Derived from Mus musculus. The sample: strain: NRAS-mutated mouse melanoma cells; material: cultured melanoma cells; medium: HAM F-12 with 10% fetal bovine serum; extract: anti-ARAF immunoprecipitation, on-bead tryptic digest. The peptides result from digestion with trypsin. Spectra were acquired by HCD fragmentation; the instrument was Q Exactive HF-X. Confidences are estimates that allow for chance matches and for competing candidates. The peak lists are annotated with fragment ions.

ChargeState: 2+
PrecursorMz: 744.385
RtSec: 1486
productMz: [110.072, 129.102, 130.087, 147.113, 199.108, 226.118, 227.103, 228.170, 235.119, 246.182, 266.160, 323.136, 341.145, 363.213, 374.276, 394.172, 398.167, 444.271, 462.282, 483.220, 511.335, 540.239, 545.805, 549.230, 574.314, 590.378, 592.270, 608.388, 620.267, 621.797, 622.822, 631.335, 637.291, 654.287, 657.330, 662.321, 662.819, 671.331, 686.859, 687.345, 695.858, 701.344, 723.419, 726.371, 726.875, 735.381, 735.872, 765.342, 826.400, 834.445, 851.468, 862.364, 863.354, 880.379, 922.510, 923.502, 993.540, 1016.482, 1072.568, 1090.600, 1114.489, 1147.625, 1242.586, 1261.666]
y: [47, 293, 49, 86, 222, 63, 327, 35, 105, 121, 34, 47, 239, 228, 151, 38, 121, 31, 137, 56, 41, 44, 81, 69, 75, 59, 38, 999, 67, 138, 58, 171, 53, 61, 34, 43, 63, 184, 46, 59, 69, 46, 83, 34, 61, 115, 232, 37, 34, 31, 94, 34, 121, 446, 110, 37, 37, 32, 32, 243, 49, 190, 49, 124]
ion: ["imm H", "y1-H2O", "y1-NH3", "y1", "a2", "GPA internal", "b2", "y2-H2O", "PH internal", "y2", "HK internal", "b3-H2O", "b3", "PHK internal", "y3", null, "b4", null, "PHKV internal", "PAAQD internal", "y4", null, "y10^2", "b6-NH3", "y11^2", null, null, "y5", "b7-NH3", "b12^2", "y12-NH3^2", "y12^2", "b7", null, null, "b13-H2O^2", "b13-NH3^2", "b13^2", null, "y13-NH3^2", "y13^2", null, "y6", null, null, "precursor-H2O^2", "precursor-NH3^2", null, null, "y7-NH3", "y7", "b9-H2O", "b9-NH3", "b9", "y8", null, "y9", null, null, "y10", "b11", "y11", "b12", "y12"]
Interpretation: PENGPAAQDPHKVK (confidence 99%)
Chemical formula: C64H102N20O21; Calculated monoisotopic mass: 1486.7528 Da; Intensity explained: 91%; Taxon: Mus musculus; Precursor neutral mass: 1486.755 Da; Specificity: one end was not made by the enzyme